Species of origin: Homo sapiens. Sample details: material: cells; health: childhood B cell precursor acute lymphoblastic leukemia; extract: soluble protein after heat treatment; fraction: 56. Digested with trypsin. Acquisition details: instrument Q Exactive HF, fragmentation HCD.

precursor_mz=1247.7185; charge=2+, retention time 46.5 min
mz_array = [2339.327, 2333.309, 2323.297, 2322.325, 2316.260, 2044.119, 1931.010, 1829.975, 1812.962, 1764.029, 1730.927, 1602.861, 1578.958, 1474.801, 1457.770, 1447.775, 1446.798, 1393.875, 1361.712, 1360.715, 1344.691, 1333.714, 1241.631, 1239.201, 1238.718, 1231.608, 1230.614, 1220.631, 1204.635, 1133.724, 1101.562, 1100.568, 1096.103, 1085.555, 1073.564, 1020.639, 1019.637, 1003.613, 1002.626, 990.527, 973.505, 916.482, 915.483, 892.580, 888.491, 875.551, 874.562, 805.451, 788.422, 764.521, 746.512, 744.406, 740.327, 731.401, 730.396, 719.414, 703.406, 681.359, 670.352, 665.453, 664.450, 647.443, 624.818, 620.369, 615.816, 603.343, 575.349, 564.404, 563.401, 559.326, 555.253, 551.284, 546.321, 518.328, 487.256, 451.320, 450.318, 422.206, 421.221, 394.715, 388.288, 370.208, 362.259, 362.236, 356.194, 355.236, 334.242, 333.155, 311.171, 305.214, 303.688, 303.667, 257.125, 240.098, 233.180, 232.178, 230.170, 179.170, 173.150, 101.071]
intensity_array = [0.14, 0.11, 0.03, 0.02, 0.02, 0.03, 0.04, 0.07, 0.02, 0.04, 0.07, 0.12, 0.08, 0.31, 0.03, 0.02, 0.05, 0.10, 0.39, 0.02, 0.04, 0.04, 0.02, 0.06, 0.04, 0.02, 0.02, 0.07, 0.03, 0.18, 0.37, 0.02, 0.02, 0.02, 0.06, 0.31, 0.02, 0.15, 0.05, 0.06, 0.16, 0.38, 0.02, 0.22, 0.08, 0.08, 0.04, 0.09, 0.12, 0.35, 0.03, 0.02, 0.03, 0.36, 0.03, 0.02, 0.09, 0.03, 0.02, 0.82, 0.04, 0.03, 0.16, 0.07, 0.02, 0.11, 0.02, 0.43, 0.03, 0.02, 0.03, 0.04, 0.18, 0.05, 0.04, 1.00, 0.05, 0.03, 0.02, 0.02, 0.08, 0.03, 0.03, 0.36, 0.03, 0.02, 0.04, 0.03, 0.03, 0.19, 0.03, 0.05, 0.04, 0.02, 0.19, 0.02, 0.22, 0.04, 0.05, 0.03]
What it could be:
- (+304.21)-GPSGQGQGQFLIQQVTLK(+304.21): near certain
Monoisotopic mass: 2493.4201 Da | Bond coverage: 15 of 17 | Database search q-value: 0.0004 | Source protein: Mannosyl-oligosaccharide glucosidase (MOGS, Q13724) | Species: Homo sapiens | Precursor neutral mass: 2493.422 Da
Assignments:
ion	m/z
y1	451.320
y3	665.453
y2	564.404
b11	1361.712
b7	916.482
b9	1101.562
b5	731.401
b1	362.236
y4	764.521
b12	1474.801
y6	1020.639
y5	892.580
cleaved tag	305.214
y7	1133.724
b3	546.321
b8	973.505
y6-NH3	1003.613
b6	788.422
b13	1602.861
b4	603.343
y9	1393.875
a5	703.406
y11	1578.958
y5-NH3	875.551
a7	888.491
b14	1730.927
b15	1829.975
precursor-NH3++	1239.201
a9	1073.564
a12	1446.798
y6-H2O	1002.626
a3	518.328
precursor-H2O++	1238.718
b11-NH3	1344.691
internal QQ	257.125
a11	1333.714
a1	334.242
y13	1764.029
y5-H2O	874.562
internal IQQ	370.208
b17	2044.119
internal QQV	356.194
b12-NH3	1457.770
immonium Q	101.071
y4-H2O	746.512
internal PSGQGQ	555.253
y3-H2O	647.443
internal GQF	333.155
b15-NH3	1812.962
internal LIQ	355.236
b10-NH3	1231.608
a4	575.349
b10-H2O	1230.614